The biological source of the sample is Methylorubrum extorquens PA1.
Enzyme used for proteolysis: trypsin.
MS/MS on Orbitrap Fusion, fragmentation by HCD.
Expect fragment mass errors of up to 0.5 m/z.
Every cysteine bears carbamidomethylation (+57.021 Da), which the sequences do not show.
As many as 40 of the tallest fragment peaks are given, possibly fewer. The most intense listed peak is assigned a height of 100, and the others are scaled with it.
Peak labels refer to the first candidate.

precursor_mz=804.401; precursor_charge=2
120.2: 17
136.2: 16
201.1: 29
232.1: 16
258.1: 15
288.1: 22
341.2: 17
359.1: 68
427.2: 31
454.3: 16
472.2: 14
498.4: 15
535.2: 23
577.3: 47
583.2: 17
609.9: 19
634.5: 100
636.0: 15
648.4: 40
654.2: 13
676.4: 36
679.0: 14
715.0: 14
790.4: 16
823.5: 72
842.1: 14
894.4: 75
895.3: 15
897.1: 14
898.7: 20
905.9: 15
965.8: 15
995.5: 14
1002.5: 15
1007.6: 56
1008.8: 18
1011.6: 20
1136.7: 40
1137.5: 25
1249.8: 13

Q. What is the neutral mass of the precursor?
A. Multiplying (m/z − 1.00728) by 2 gives a neutral mass of 1606.787 Da.

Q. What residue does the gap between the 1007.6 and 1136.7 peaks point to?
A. The difference is 129.1, which corresponds to glutamate (E), residue mass 129.0.

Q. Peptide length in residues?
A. The peptide is 15 residues long.

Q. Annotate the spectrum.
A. {"y(2)": 232.1, "y(5)": 577.3, "y(6)": 676.4, "y(7)": 823.5, "y(8)": 894.4, "y(9)": 1007.6, "y(10)": 1136.7, "y(11)": 1249.8, "b(3)": 288.1, "b(4)": 359.1, "b(5)": 472.2, "b(4)-H2O": 341.2, "b(5)-H2O": 454.3, "b(6)-H2O": 583.2, "imm. F": 120.2, "y(8) iso1": 895.3, "y(10) iso1": 1137.5}

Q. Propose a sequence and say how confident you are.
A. TGEAIELAFVTEDGR (0.99)